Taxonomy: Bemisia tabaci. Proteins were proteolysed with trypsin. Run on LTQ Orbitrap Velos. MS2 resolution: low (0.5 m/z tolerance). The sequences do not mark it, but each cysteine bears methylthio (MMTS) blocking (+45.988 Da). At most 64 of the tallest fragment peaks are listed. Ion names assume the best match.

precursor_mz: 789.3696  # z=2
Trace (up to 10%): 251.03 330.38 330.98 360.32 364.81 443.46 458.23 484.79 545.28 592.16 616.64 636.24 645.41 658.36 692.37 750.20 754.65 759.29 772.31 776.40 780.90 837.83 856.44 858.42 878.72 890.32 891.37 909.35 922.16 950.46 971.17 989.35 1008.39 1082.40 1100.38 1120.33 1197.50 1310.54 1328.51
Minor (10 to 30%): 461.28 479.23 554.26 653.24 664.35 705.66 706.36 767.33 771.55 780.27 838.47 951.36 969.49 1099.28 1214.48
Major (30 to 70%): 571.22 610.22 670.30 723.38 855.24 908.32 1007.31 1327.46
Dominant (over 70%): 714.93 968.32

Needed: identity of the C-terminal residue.
Methionine, M.

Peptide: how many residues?
The peptide has 14 residues.

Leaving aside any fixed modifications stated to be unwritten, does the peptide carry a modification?
No, nothing to report.

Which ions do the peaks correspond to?
y2 = 251.03, b4 = 458.23, y4 = 479.23, b5-NH3 = 554.26, b5 = 571.22, y5-H2O = 592.16, y5 = 610.22, b6-NH3 = 653.24, b6 = 670.30, y6 = 723.38, b7-NH3 = 767.33, y7-H2O = 776.40, p-H2O^2 = 780.27, b8-NH3 = 838.47, b8 = 855.24, b8 iso1 = 856.44, y8-H2O = 890.32, y8 = 908.32, y8 iso1 = 909.35, b9-H2O = 950.46, b9-NH3 = 951.36, b9 = 968.32, b9 iso1 = 969.49, y9-H2O = 989.35, y9 = 1007.31, y9 iso1 = 1008.39, b10-NH3 = 1082.40, b10 = 1099.28, b10 iso1 = 1100.38, y10 = 1120.33, b11-NH3 = 1197.50, b11 = 1214.48, b12-NH3 = 1310.54, b12 = 1327.46, b12 iso1 = 1328.51

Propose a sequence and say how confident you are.
NNNDIVNAIMDLTM
How sure: 99%

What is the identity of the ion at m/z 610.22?
m/z 610.22 is labelled y5, which refers to the last 5 residues (MDLTM), charge 1+.

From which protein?
NAC-A/B domain-containing protein (BEMITA_LOCUS4338, A0A9P0F233), residues 406 to 419 (other genes whose proteins hold it: 1).

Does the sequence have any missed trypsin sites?
There are none.

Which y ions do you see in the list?
y2, y4, y5, y6, y8, y9 and y10.